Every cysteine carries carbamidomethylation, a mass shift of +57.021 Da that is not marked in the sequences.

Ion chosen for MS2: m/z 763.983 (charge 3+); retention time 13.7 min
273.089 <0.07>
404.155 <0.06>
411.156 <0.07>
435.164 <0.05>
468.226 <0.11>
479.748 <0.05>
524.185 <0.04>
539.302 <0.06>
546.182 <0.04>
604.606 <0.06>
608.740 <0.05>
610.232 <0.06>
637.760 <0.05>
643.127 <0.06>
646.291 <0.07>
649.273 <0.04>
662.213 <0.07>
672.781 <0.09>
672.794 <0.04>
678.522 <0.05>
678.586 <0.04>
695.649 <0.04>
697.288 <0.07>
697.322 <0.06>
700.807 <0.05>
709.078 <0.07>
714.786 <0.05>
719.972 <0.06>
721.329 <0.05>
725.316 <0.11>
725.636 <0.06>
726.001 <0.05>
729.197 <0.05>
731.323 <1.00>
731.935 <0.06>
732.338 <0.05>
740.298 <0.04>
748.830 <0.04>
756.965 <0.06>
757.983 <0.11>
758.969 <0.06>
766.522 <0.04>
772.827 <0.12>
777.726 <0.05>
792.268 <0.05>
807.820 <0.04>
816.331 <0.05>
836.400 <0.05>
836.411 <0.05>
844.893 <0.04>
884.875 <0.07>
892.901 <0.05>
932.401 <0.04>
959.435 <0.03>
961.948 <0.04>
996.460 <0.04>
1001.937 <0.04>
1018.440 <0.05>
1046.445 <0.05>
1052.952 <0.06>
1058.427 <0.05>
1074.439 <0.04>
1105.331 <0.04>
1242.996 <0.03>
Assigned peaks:
mz,ion
468.226,y8^2+
539.302,y4
608.740,y11^2+
672.781,y13^2+
725.636,y21^3+
731.323,precursor-98^3+
757.983,precursor-18^3+
772.827,y15^2+
884.875,y17^2+
1046.445,a11
1058.427,b21^2+
1074.439,b11
Proposed peptide: DSSTMSHTVAGGGS[Phospho]GDHSHQVR
Probability: 55%
Competing matches: DSSTMSHTVAGGGSGDHS[Phospho]HQVR (confidence 30%); something unlisted (confidence 15%)
Source protein: Protein kinase C iota type (PRKCI, P41743) | Protein's organism: Homo sapiens

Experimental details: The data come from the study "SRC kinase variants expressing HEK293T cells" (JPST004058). The sample is from Homo sapiens. The sample: strain: HEK293T; material: cell lysate; extract: TiO2 phosphopeptide enrichment. The enzyme used for digestion was trypsin.